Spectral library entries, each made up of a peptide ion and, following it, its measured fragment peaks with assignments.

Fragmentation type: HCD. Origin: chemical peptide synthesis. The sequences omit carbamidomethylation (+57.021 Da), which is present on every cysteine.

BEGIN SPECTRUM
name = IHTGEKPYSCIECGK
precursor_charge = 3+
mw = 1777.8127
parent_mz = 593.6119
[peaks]
(110.071,5) [imm H]
(129.102,16) [y1-H2O]
(147.113,2) [y1]
(166.061,16)
(178.133,1)
(204.134,3) [y2]
(223.155,7) [a2]
(233.128,1)
(234.124,11)
(239.115,4) [internal HT]
(240.135,2)
(251.150,45) [b2]
(288.119,3) [internal TGE]
(352.199,5) [b3]
(364.165,6) [y3]
(398.199,1)
(416.212,2) [internal TGEK]
(440.738,1)
(449.743,1)
(454.736,2) [b8-H2O 2+]
(463.741,2) [b8 2+]
(493.206,4) [y4]
(538.262,2) [b5]
(548.234,1) [y9-H2O 2+]
(549.914,38)
(553.267,1)
(555.917,58) [y14 3+]
(557.238,8) [y9 2+]
(559.244,1)
(564.263,1)
(571.770,1)
(572.280,1)
(572.935,1)
(573.271,2)
(574.255,1)
(575.273,1)
(576.262,1)
(578.263,2) [b10-H2O 2+]
(581.605,4)
(581.938,5)
(584.299,1)
(584.788,1)
(585.284,2)
(586.962,4)
(587.281,4)
(587.608,100) [precursor-H2O 3+]
(606.292,4) [y5]
(621.284,6) [y10 2+]
(648.340,1)
(651.790,1)
(666.355,2) [b6]
(685.808,2) [y11 2+]
(699.322,2)
(708.337,1) [b12 2+]
(714.319,15) [y12 2+]
(755.839,11) [y13-H2O 2+]
(764.843,97) [y13 2+]
(766.322,6) [y6]
(769.823,2)
(770.344,1)
(816.856,1) [b14 2+]
(824.367,3) [y14-H2O 2+]
(826.373,1)
(833.373,4) [y14 2+]
(853.354,10) [y7]
(1016.419,3) [y8]
(1113.471,20) [y9]
(1165.512,1)
END SPECTRUM
Estimated confidence: very high

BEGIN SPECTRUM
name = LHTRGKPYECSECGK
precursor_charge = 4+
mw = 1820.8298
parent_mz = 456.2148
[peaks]
(110.072,22) [imm H]
(116.017,9)
(129.066,7)
(129.102,37) [y1-H2O]
(130.087,11) [y1-NH3]
(133.043,32) [imm C(cam)]
(136.076,20) [imm Y]
(147.113,14) [y1]
(166.061,17)
(178.134,6)
(186.124,10) [y2-H2O]
(204.135,30) [y2]
(218.059,5) [internal CG]
(223.156,14) [a2]
(233.128,19) [internal PY-CO]
(234.124,19)
(239.114,5) [internal HT]
(251.150,42) [b2]
(261.124,7) [internal PY]
(268.821,6)
(271.489,9)
(272.070,7) [internal EC-H2O]
(290.080,5) [internal EC]
(290.670,7)
(303.180,4)
(308.500,4)
(309.185,17)
(314.503,7)
(332.191,5)
(338.201,12)
(346.192,14)
(347.139,6) [y3-NH3]
(352.199,22) [b3]
(359.103,5) [internal ECS-H2O]
(361.529,5) [b9 3+]
(362.528,7)
(364.165,73) [y3]
(367.206,6)
(370.640,8) [y6 2+]
(377.113,7) [internal ECS]
(380.215,4)
(390.167,7) [internal PYE]
(393.723,8)
(397.726,5)
(399.539,5)
(402.726,49)
(405.543,5)
(406.730,21)
(411.722,7)
(414.873,4) [b10 3+]
(416.723,6)
(420.728,20)
(423.442,7)
(427.943,6) [y14 4+]
(428.198,4) [y14 4+ iso1]
(429.205,6)
(443.270,7) [internal TRGK]
(451.252,8)
(451.705,8)
(451.966,6)
(462.245,6)
(462.746,7)
(463.277,10)
(463.772,5)
(471.252,13)
(475.197,29) [y4-H2O]
(476.258,8)
(476.742,5)
(477.268,6) [b8 2+]
(482.745,4)
(485.250,21)
(493.208,34) [y4]
(518.565,8)
(524.570,32) [y13 3+]
(527.796,6)
(532.785,9) [b9-H2O 2+]
(533.916,8)
(541.792,13) [b9 2+]
(550.302,6)
(558.247,8)
(558.582,9)
(562.229,10) [y5-H2O]
(564.253,34)
(570.256,100) [y14 3+]
(580.240,80) [y5]
(580.333,11)
(582.349,5)
(621.808,6) [b10 2+]
(649.261,4) [y11-NH3 2+]
(665.321,7) [b11 2+]
(673.300,8)
(693.417,8) [b6]
(703.391,8)
(722.265,5) [y6-H2O]
(723.245,9) [y6-NH3]
(740.270,42) [y6]
(782.331,5)
(832.438,9)
(851.303,6) [y7-H2O]
(869.312,11) [y7]
END SPECTRUM
Estimated confidence: very high